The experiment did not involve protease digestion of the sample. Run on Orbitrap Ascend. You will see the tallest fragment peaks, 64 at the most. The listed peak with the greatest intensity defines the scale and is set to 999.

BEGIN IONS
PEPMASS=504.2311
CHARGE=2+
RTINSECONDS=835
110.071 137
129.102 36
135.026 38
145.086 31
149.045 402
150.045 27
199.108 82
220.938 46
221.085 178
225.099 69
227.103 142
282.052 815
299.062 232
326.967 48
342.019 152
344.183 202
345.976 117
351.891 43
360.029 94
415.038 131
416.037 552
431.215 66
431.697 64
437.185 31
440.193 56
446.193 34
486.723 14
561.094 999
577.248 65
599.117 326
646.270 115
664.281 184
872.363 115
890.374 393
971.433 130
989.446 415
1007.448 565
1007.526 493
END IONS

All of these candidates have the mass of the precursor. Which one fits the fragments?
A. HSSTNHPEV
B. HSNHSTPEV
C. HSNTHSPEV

The answer is C. Per candidate, the matched b and y ions number 4 for A, 4 for B and 7 for C.

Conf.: firm, 99%
Annotation: H immonium = 110.071 | b2 = 225.099 | y3 = 344.183 | y4 = 431.215 | b8-NH3²⁺ = 437.185 | b4 = 440.193 | b5 = 577.248 | b6-H2O = 646.270 | b6 = 664.281 | b8-H2O = 872.363 | b8 = 890.374